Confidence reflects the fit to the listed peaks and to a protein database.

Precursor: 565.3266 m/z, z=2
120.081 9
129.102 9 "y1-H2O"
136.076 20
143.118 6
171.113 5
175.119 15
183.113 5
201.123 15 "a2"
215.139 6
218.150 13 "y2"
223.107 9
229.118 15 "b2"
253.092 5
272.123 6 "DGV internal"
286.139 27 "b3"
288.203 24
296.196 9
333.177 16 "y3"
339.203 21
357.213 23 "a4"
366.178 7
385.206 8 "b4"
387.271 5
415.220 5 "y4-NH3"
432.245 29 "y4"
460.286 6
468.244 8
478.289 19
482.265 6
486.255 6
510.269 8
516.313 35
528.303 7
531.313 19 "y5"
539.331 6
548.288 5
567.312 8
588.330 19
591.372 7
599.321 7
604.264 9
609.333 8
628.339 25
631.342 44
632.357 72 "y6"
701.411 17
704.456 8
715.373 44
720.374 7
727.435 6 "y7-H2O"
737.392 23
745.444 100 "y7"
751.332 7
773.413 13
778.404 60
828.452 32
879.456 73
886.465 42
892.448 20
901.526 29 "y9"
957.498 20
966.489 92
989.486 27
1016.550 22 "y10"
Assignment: LDGVITVVDAK, very high
Chemical formula: C50H88N12O17 | Precursor error: -0.3 ppm | Matched intensity: 32% | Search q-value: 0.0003 | Protein match: CobW C-terminal domain-containing protein (PPAR00522_LOCUS6472, A0A7S0YDA2) | Location: 182-192 | Residues the ladder does not order: A10-K11
Probably mixed in: YSTFDEVIR, 2+, precursor 565.28. Ions: 175.119 y1, 288.203 y2, 387.271 y3, 516.313 y4, 631.342 y5, 778.404 y6, 879.456 y7, 966.489 y8

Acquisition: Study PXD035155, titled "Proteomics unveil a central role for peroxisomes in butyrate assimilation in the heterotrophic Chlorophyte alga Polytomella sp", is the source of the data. Taxonomy: Polytomella sp. SAG 198.80. Sample conditions: strain: SAG 198.80; material: cells; medium: HBP medium with butyrate (1 gC/L); time: exponential growth phase. Digestion was done with trypsin. For these measurements the instrument was Q Exactive HF.